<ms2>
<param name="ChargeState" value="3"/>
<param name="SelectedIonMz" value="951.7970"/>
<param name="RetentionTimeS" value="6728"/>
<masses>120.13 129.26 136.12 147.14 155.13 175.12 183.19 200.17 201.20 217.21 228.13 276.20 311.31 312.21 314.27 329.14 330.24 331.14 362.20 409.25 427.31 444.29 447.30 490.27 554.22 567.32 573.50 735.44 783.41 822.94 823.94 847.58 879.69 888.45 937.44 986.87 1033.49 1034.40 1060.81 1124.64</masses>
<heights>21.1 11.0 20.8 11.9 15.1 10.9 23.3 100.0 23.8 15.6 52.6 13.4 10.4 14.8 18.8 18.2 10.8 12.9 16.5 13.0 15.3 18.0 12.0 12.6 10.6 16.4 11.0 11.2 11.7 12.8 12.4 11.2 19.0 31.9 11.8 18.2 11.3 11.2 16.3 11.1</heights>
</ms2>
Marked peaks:
Imm-F 120.13
Imm-Y 136.12
y1 147.14
y2++ 175.12
a2 200.17
b2 228.13
b3-H2O 311.31
b3-NH3 312.21
b3 329.14
y2-H2O 331.14
b4 444.29
y4 567.32
b7 735.44
y6 783.41
y15++ 822.94
y16++ 879.69
y17++ 937.44
y18++ 986.87
y8 1033.49
Possible sequences:
1) NLTDYGAFVDLGGVDGLLHITDM[+15.9949]AW[+15.9949]K - good, 90%
Modifications: oxidation on M23 and oxidation on W25
Molecular formula: C128H193N31O41S
Theoretical neutral mass: 2852.3691 Da
Share of listed intensity explained: 56%
Bond coverage: 13 of 25
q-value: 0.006
Measured neutral mass: 2852.369 Da
Order not fixed by the main ion series: N1-L2, Y5-A7, G12-L18, H19-I20, T21-D22, M23-A24

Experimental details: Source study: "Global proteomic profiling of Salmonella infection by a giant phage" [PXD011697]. Conditions of this sample: organism: Salmonella enterica serovar Typhimurium; material: cells; medium: M9CA medium with glucose. Digest: trypsin. MS instrument: Orbitrap Fusion Lumos. Fragment m/z values are accurate only to about 0.5.